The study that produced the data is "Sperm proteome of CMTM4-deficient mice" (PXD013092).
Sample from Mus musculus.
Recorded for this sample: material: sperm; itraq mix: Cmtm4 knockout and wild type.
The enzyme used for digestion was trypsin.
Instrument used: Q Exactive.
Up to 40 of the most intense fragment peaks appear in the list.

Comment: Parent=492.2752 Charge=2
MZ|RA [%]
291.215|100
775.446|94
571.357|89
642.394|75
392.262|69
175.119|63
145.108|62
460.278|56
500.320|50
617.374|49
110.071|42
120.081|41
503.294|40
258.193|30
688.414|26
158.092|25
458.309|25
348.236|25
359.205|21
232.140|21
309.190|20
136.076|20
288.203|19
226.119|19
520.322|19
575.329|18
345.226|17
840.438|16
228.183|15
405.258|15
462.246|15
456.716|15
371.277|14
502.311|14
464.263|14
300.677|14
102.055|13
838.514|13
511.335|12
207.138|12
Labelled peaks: y1 (175.119), intact tag (145.108), precursor-CH4SO 2+ (460.278), imm(F) (120.081), y6-CH4SO (688.414), y1-NH3 (158.092), b3 (458.309), b1 (232.140), y5-CH4SO (575.329), b2 (345.226), y4-CH4SO (462.246)
Possible sequences: {"[+144.1021]-SLLFM[+15.9949]GR": 0.90}
Molecular formula: C41[13C]3H74N11[15N]O11S; Precursor error: -3.4 ppm; Bonds covered: 4 of 6; From protein: Serine (or cysteine) peptidase inhibitor, clade A (alpha-1 antiproteinase, antitrypsin), member 16 (Serpina16, D3Z660); Organism: Mus musculus; Order not shown by the fragments: F4-G6